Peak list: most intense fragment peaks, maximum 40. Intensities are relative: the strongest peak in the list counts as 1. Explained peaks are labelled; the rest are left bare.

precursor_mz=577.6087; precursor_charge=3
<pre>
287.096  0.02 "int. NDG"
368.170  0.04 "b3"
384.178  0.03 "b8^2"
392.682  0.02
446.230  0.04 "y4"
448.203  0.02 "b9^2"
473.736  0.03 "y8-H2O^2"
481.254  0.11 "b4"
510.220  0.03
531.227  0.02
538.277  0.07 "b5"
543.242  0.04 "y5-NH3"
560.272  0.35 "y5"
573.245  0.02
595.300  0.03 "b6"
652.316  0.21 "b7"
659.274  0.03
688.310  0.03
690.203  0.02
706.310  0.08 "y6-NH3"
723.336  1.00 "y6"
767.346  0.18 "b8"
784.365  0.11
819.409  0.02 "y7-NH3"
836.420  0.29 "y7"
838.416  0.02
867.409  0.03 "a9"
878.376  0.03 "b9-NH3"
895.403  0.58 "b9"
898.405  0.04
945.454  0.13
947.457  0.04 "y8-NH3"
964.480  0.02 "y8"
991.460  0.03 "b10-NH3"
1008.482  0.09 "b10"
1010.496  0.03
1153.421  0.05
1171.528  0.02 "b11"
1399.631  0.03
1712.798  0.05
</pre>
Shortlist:
- HVMLGGGDQIYNDGVR (confidence 99%)
Mods: none | Error: -9.4 ppm | Matched intensity: 85% | Backbone bonds with an ion: 10 of 15 | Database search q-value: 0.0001 | Protein's organism: Periconia digitata | Observed mass: 1729.804 Da | Residues the ladder does not order: H1-M3, D13-R16

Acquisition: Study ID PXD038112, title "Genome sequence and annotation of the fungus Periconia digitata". Derived from Periconia digitata. The sample: strain: Y3 (CNCM I-4278); material: mycelium. Proteins were cut into peptides with trypsin. The mass spectrometer was timsTOF Pro.